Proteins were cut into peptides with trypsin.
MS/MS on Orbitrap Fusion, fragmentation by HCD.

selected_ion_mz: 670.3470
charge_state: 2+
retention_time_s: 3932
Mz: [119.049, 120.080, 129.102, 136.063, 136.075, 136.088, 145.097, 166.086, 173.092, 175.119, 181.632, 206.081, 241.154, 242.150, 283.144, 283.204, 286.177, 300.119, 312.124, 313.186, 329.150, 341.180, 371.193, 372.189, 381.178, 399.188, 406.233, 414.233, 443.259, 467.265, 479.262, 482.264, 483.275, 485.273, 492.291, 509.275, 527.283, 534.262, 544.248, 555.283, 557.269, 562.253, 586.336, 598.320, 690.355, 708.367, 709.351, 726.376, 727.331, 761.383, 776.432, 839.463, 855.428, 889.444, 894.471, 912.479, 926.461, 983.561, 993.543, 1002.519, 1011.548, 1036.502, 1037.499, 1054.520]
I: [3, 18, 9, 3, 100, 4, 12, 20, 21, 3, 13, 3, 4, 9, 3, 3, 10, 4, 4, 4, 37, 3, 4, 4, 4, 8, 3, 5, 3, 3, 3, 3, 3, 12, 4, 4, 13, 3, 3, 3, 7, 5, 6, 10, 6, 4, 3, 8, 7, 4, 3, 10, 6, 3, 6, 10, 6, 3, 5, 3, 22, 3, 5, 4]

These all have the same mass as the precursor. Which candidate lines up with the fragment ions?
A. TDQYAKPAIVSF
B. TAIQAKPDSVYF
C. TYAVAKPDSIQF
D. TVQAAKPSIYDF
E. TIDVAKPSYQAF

B; TAIQAKPDSVYF. Matched b and y ions: 1 for A, 12 for B, 1 for C, 2 for D and 1 for E.

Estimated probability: 0.99
Assignments: imm Y = 136.075, y2 = 329.150, b10 = 1011.548, b2 = 173.092, y1 = 166.086, imm F = 120.080, a2 = 145.097, b5 = 485.273, b9 = 912.479, b3 = 286.177, internal IQ = 242.150, internal PDSV = 399.188, y6 = 727.331, y7 = 855.428, y8 = 926.461, b9-H2O = 894.471, y9-NH3 = 1037.499, b4 = 414.233, b10-H2O = 993.543, internal PDSVY = 562.253, y9 = 1054.520, internal PDS = 300.119, internal AIQ = 313.186, b5-H2O = 467.265, y9-H2O = 1036.502, internal KPD = 341.180